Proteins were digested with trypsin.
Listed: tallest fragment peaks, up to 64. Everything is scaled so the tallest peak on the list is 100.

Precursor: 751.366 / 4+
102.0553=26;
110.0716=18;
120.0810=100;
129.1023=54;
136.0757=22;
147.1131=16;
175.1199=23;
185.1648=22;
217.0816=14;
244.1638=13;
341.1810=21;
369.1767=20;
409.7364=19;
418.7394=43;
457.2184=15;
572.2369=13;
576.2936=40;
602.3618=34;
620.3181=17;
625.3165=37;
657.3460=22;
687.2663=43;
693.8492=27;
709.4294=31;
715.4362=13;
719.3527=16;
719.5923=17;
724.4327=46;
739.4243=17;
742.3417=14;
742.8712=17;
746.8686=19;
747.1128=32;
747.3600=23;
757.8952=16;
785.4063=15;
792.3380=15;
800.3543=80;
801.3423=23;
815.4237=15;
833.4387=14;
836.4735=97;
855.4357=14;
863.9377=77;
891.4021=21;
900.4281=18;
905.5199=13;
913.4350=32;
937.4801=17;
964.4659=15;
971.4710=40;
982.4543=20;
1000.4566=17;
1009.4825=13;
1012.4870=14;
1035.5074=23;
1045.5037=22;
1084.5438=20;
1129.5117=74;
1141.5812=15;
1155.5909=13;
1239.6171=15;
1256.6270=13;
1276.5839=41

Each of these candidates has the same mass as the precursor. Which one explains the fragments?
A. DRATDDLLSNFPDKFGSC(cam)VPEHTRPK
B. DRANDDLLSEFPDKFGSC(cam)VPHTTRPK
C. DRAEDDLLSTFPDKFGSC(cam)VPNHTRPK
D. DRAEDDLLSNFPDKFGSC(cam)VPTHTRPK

B fits best. b and y ions that find a matching peak: 3 for A, 24 for B, 2 for C and 16 for D.

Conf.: 0.99
Assigned peaks: Imm-E at 102.0553, Imm-H at 110.0716, Imm-F at 120.0810, y_1-H2O at 129.1023, y_1 at 147.1131, internal SE at 217.0816, y_2 at 244.1638, internal PDK at 341.1810, y_7-H2O 2+ at 409.7364, y_7 2+ at 418.7394, b_4 at 457.2184, b_5 at 572.2369, y_15 3+ at 576.2936, y_5 at 602.3618, y_11 2+ at 620.3181, y_16 3+ at 625.3165, b_6 at 687.2663, y_12 2+ at 693.8492, y_6 at 739.4243, p-H2O 4+ at 746.8686, p-NH3 4+ at 747.1128, p-NH3 4+ isotope at 747.3600, y_13 2+ at 757.8952, b_7 at 800.3543, y_14 2+ at 815.4237, y_7 at 836.4735, y_15-NH3 2+ at 855.4357, y_15 2+ at 863.9377, b_8 at 913.4350, y_16 2+ at 937.4801, b_9-H2O at 982.4543, b_9 at 1000.4566, y_18 2+ at 1045.5037, b_10 at 1129.5117, y_11 at 1239.6171, b_11 at 1276.5839